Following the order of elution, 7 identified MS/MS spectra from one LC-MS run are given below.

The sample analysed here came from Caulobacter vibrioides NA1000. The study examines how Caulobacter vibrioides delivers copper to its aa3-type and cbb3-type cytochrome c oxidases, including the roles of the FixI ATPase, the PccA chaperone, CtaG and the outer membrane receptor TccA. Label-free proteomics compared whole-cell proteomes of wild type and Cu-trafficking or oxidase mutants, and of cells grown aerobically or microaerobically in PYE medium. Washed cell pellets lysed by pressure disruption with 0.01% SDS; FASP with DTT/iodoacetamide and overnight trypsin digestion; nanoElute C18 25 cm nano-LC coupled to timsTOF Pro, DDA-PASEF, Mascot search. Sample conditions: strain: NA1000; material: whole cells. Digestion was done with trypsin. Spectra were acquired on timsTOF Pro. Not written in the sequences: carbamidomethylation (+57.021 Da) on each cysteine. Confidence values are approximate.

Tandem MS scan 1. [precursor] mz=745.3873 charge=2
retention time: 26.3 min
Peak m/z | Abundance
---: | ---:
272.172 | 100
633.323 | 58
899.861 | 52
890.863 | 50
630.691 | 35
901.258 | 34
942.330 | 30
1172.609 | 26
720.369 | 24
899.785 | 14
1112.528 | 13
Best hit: AFVVTDVNKEDPR 0.90
Calculated mass: 1488.7573 Da | Mass error: +1.9 ppm
Marked peaks: 272.17 y2; 1172.61 y10; 633.32 b6

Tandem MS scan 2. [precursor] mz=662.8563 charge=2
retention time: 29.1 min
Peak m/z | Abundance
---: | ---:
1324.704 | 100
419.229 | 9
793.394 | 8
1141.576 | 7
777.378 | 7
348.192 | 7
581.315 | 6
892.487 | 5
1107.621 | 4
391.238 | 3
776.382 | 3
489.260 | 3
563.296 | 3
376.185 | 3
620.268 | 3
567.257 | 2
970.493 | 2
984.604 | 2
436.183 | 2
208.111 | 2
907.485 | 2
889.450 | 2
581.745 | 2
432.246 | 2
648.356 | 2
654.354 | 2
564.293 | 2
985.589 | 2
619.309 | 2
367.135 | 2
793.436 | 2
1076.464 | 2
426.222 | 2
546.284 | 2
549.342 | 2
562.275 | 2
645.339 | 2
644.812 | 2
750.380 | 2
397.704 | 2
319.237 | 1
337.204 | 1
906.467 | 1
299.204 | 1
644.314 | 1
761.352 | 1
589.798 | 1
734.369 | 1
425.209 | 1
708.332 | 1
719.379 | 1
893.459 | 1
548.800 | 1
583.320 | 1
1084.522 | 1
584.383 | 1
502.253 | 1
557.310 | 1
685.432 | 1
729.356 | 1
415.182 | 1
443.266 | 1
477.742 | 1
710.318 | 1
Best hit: AIYALPDSYRR 0.90
Calculated mass: 1323.6935 Da | Mass error: +3.4 ppm
Marked peaks: 581.32 y4; 793.39 y6; 489.26 y8(2+); 348.19 b3; 419.23 b4; 564.29 y4-NH3; 889.45 y7-NH3; 562.28 y9-NH3(2+); 1324.70 parent

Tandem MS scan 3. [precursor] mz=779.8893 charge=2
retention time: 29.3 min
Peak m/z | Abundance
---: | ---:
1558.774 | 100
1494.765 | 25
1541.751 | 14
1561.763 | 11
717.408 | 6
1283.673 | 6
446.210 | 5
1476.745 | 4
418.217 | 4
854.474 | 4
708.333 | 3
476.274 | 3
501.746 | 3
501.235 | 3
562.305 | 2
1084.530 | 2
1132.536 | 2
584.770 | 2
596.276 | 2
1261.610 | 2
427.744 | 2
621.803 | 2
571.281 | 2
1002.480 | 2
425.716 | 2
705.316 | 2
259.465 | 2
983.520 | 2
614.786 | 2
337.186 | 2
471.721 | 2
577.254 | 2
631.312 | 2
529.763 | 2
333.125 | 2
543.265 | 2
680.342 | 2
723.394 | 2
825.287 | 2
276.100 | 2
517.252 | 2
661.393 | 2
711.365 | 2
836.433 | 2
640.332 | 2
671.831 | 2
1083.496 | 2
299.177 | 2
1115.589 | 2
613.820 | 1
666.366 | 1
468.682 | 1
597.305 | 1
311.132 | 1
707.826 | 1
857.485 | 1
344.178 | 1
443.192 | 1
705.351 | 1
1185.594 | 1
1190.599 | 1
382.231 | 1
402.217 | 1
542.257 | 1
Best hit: M(ox)QGLMQHGALTLDK 0.90
Calculated mass: 1557.7643 Da | Mass error: -0.2 ppm
Marked peaks: 476.27 y4; 717.41 y7; 854.47 y8; 427.74 y8(2+); 613.82 y11(2+); 1283.67 y12; 276.10 b2; 333.13 b3; 446.21 b4; 577.25 b5; 705.32 b6; 1083.50 b10; 542.26 b10(2+); 1558.77 parent

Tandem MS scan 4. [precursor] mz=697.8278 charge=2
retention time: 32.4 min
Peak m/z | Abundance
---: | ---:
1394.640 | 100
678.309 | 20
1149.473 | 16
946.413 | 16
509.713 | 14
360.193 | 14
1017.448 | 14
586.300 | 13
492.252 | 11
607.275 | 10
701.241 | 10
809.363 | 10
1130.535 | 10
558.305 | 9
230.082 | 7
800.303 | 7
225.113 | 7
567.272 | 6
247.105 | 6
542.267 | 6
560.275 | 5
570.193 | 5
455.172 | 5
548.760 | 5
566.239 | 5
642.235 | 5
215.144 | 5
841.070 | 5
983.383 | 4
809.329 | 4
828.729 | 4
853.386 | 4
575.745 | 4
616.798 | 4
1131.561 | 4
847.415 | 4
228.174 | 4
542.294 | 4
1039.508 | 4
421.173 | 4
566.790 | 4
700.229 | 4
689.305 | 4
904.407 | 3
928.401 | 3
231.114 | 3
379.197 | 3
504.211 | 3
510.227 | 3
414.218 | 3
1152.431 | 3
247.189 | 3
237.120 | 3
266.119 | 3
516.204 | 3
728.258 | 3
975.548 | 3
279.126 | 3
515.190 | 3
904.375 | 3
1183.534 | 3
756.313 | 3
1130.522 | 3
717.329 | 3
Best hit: YTLAHMADDMVK 0.99
Calculated mass: 1393.6370 Da | Mass error: +2.9 ppm
Marked peaks: 492.25 y4; 607.28 y5; 678.31 y6; 809.36 y7; 946.41 y8; 1017.45 y9; 1130.54 y10; 586.30 b5; 509.71 b9(2+); 1149.47 b10; 928.40 y8-H2O; 247.11 b2-H2O; 360.19 b3-H2O; 566.24 b10-H2O(2+); 237.12 a2; 558.31 a5; 689.31 parent-NH3(2+); 1394.64 parent; 455.17 int(HMAD)

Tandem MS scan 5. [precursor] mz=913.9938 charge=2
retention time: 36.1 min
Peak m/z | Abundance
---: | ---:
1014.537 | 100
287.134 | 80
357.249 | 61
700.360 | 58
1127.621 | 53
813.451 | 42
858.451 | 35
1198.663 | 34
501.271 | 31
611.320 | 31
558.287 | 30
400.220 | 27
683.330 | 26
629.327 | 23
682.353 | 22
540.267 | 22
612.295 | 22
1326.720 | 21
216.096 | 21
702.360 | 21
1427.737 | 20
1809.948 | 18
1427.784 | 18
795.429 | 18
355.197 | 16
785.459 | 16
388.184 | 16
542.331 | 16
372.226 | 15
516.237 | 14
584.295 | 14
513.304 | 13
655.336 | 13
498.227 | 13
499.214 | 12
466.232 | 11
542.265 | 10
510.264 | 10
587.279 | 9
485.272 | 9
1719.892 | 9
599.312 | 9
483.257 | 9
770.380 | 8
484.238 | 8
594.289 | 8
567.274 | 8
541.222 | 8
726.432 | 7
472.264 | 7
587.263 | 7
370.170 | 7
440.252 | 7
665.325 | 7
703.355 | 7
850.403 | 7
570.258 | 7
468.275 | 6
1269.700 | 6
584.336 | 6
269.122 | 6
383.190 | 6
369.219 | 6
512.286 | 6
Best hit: TNAITGAAIVGGVCGQPIK 0.99
Calculated mass: 1825.9720 Da | Mass error: +0.6 ppm
Marked peaks: 357.25 y3; 542.33 y5; 702.36 y6; 858.45 y8; 1014.54 y10; 1127.62 y11; 1198.66 y12; 1269.70 y13; 1326.72 y14; 1427.78 y15; 216.10 b2; 287.13 b3; 400.22 b4; 501.27 b5; 558.29 b6; 629.33 b7; 700.36 b8; 813.45 b9; 468.28 y4-NH3; 269.12 b3-H2O; 383.19 b4-NH3; 483.26 b5-H2O; 484.24 b5-NH3; 611.32 b7-H2O; 612.30 b7-NH3; 682.35 b8-H2O; 683.33 b8-NH3; 795.43 b9-H2O; 372.23 a4

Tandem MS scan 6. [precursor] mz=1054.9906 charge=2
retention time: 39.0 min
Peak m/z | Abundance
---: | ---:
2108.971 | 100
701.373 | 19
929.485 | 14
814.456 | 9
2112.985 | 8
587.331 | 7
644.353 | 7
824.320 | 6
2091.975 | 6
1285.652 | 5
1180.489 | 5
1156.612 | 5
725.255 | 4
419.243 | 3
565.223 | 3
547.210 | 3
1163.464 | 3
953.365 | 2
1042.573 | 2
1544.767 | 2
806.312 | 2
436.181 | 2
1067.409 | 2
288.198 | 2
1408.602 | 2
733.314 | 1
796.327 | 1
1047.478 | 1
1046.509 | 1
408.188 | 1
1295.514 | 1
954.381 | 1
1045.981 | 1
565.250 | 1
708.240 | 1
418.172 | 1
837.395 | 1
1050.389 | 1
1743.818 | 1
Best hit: GGSYAECVENIDIGGPAMIR 0.99
Calculated mass: 2107.9667 Da | Mass error: -0.0 ppm
Marked peaks: 419.24 y3; 587.33 y5; 644.35 y6; 701.37 y7; 814.46 y8; 929.49 y9; 1042.57 y10; 1156.61 y11; 1285.65 y12; 837.40 y15(2+); 436.18 b5; 565.22 b6; 725.26 b7; 824.32 b8; 953.37 b9; 1067.41 b10; 1180.49 b11; 1295.51 b12; 1408.60 b13; 418.17 b5-H2O; 547.21 b6-H2O; 806.31 b8-H2O; 1050.39 b10-NH3; 1163.46 b11-NH3; 408.19 a5; 796.33 a8; 1045.98 parent-H2O(2+); 2108.97 parent

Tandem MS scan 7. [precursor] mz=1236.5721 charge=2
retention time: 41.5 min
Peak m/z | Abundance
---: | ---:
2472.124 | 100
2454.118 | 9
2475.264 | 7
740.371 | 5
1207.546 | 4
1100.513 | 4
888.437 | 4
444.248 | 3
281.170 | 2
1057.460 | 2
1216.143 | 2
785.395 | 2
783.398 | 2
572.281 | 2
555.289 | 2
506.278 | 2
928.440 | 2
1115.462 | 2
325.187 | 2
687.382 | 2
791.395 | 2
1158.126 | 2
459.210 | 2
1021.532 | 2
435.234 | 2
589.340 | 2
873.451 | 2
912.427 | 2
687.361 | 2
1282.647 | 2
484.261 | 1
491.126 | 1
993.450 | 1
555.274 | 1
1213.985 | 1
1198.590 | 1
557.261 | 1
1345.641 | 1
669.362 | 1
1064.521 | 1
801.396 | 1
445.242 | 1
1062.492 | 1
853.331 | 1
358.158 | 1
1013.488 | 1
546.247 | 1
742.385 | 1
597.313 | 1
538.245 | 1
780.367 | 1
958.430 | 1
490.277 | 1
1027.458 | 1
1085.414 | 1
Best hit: QTITELDSSSYFSSADSFAM(ox)IR 0.90
Calculated mass: 2471.1162 Da | Mass error: +5.4 ppm
Marked peaks: 435.23 y3; 506.28 y4; 740.37 y6; 1013.49 y9; 1100.51 y10; 444.25 b4; 801.40 b7; 888.44 b8; 1062.49 b10; 325.19 b3-H2O; 555.27 b5-H2O; 783.40 b7-H2O; 958.43 b9-NH3; 1207.55 b11-H2O; 2472.12 parent